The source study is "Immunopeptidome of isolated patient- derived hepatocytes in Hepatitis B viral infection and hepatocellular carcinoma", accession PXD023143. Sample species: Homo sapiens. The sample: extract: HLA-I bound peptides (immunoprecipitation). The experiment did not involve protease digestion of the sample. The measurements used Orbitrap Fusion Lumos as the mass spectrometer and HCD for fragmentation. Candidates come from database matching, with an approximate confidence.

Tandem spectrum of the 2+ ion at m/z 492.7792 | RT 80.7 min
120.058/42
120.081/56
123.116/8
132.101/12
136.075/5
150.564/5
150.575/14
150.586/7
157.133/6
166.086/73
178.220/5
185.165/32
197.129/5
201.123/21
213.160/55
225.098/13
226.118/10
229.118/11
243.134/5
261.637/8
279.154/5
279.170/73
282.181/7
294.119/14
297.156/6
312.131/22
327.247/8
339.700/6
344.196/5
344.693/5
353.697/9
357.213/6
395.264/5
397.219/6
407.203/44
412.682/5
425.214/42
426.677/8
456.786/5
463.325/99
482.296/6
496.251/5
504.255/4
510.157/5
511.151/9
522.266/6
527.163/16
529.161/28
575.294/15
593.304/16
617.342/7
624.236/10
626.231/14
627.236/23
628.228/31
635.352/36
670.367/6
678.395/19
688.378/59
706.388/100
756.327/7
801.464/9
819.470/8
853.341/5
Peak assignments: 166.086 [y1], 279.170 [y2], 225.098 [b2], 312.131 [b3], 425.214 [b4], 522.266 [b5], 261.637 [b5++], 635.352 [b6], 706.388 [b7], 353.697 [b7++], 819.470 [b8], 294.119 [b3-H2O], 407.203 [b4-H2O], 504.255 [b5-H2O], 617.342 [b6-H2O], 688.378 [b7-H2O], 344.693 [b7-H2O++], 801.464 [b8-H2O], 397.219 [a4], 678.395 [a7], 201.123 [int. SI], 282.181 [int. PLA], 395.264 [int. IPLA], 120.081 [F immonium]
ID: SHSIPLAIF, 99%
Modified residues: none
Calculated monoisotopic mass: 983.5440 Da
Bonds covered: 7 of 8
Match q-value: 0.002
Observed mass: 983.544 Da
Residues whose order the peaks leave open: S1-H2